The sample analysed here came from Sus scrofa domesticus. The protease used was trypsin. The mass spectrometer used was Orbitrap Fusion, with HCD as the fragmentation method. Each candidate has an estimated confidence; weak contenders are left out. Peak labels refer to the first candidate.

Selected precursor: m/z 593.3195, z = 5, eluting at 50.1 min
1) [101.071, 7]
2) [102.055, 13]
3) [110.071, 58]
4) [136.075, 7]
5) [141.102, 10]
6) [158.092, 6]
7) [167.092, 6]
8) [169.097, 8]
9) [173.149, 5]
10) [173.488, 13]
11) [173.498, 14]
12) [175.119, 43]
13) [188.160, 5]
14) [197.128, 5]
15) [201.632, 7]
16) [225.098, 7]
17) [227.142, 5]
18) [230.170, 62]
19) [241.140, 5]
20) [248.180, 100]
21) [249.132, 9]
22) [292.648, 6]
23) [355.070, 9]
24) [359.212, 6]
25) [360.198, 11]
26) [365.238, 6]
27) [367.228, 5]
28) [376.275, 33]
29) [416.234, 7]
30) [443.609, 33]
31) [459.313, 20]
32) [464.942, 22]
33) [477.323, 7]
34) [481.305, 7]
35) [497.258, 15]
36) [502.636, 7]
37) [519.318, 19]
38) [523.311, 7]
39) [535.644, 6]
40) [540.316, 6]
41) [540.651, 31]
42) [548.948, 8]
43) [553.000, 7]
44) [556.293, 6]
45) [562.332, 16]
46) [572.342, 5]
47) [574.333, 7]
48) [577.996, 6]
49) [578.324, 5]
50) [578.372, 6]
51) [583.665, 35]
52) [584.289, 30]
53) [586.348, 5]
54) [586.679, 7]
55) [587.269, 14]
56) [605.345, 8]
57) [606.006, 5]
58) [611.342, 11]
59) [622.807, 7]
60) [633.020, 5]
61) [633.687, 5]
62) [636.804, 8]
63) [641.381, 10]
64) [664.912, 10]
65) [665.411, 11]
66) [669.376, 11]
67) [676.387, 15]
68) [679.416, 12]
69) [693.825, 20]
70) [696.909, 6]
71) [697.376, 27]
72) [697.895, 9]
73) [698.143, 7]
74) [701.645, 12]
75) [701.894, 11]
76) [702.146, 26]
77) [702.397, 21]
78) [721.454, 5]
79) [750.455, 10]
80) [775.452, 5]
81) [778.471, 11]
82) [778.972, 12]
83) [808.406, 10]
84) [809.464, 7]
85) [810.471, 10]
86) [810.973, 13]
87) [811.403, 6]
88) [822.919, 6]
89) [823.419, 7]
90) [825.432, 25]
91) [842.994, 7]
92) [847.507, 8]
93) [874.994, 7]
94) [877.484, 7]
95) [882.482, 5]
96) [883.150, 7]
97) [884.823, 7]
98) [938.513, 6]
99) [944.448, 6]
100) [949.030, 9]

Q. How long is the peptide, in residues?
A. The peptide has 19 residues.

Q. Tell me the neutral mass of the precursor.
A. 2961.561 Da. Working: subtract the proton mass 1.00728 from the m/z, then multiply by 5.

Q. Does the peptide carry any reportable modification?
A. Yes, modified as follows: a TMT 6/10/11-plex tag on the N-terminus, a TMT 6/10/11-plex tag on K1, a TMT 6/10/11-plex tag on K2, oxidation on M3 and oxidation on M10.

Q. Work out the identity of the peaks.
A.
* 175.119 = y1 +R
* 360.198 = y3 +AN
* 497.258 = y4 +H
* 249.132 = y4²⁺
* 584.289 = y5 +S
* 292.648 = y5²⁺
* 697.376 = y6 +L
* 825.432 = y7 +Q
* 938.513 = y8 +I
* 696.909 = b6²⁺
* 464.942 = b6³⁺
* 502.636 = b7³⁺ +L
* 810.471 = b8²⁺ +N
* 540.651 = b8³⁺
* 874.994 = b9²⁺ +E
* 583.665 = b9³⁺
* 158.092 = y1-NH3
* 808.406 = y7-NH3
* 101.071 = immonium Q
* 102.055 = immonium E
* 110.071 = immonium H
* 230.170 = tag ion
* 810.973 = b8²⁺ 13C

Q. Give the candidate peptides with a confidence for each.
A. (tmt)-K(tmt)K(tmt)M(ox)EGDLNEM(ox)EIQLSHANR, probability 99%

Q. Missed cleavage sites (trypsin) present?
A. 2 in total, after K1 and K2.